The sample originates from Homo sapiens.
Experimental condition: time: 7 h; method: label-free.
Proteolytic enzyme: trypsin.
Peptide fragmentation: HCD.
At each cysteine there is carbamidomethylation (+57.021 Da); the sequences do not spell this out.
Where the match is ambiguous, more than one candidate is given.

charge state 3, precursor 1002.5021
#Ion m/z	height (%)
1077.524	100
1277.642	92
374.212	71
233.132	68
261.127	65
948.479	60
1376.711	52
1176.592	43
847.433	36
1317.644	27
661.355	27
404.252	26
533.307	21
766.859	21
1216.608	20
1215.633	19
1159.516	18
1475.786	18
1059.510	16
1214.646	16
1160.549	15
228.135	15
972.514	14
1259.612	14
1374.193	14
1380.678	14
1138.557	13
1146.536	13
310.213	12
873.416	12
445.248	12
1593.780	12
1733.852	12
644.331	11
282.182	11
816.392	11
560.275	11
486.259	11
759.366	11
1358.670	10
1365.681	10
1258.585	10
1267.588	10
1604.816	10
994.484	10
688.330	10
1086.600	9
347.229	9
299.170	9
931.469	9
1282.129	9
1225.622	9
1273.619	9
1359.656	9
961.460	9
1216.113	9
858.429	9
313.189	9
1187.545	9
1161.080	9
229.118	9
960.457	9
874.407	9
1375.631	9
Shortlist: {"KLEEVEGEISSYQDAIEIELENSRPK": "uncertain"}
Precursor neutral mass: 3004.484 Da
Labelled peaks: [(1214.646, "y10"), (972.514, "y8"), (1138.557, "b20(2+)")]